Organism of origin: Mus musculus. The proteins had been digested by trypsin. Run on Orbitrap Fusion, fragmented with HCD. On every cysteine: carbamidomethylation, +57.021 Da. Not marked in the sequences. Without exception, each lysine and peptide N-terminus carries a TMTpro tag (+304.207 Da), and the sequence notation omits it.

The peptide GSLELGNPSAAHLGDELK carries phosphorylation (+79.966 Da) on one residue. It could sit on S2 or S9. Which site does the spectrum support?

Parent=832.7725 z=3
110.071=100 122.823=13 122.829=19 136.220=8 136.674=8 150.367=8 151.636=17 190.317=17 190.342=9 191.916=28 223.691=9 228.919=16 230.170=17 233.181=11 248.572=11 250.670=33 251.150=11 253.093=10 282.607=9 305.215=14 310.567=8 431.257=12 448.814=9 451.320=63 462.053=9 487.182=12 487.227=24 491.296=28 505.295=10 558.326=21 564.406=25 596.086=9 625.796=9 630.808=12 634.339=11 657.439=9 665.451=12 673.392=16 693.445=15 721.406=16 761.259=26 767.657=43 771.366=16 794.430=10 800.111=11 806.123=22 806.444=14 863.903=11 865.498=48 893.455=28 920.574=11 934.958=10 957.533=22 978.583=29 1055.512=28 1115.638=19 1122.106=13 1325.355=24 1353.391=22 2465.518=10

What is seen for y11++ at 721.406, b4+ at 771.366 and b7+ at 1055.512 fits S2 and does not fit S9. S2 carries the modification: GS(+79.97)LELGNPSAAHLGDELK.

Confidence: 0.99
Annotation:
451.320	y1+
564.406	y2+
693.445	y3+
865.498	y5+
978.583	y6+
1115.638	y7+
558.326	y7++
721.406	y11++
771.366	b4+
1055.512	b7+
431.257	b2-H3PO4+
673.392	b4-H3PO4+
957.533	b7-H3PO4+
800.111	p-H3PO4+++
110.071	immonium H
305.215	cleaved tag